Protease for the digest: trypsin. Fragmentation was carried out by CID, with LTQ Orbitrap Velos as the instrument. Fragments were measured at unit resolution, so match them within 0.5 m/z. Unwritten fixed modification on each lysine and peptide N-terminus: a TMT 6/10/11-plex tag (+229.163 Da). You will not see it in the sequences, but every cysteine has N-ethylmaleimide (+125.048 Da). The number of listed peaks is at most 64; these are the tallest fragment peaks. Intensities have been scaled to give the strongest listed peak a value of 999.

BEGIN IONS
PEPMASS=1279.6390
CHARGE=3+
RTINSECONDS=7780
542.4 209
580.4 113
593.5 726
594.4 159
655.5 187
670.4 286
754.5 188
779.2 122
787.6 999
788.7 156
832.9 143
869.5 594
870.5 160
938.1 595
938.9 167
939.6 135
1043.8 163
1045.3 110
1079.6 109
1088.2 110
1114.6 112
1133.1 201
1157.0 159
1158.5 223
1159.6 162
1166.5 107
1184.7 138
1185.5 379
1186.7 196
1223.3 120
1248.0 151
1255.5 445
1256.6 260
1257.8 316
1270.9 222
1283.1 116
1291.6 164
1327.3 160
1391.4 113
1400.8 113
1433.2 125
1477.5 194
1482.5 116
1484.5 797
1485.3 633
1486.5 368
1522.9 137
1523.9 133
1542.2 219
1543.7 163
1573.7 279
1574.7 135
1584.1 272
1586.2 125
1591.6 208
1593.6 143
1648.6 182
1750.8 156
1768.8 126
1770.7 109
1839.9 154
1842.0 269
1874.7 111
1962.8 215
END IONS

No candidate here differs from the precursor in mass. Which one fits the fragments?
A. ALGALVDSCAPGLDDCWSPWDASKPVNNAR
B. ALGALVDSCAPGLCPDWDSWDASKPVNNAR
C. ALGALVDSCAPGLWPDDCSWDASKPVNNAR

Which one? B, ALGALVDSCAPGLCPDWDSWDASKPVNNAR. For the b and y ions, the match counts are 21 for A, 28 for B and 23 for C.

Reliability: 99%
Peaks accounted for: 542.4 b4+, 593.5 y9++, 655.5 b5+, 670.4 y6+, 754.5 b6+, 787.6 y12++, 869.5 b7+, 870.5 b7+ isotope, 938.1 y14++, 1043.8 y16++, 1114.6 y8+, 1158.5 y17++, 1166.5 b9-H2O+, 1184.7 b9+, 1185.5 y9+, 1186.7 y9+ isotope, 1255.5 b10+, 1256.6 b10+ isotope, 1291.6 y20++, 1327.3 y21++, 1484.5 y23++, 1522.9 b13+, 1523.9 b13+ isotope, 1542.2 y24++, 1573.7 y12+, 1574.7 y12+ isotope, 1584.1 b24++, 1591.6 y25++, 1648.6 y26++, 1750.8 b14+, 1768.8 y29++, 1874.7 y14+, 1962.8 b16+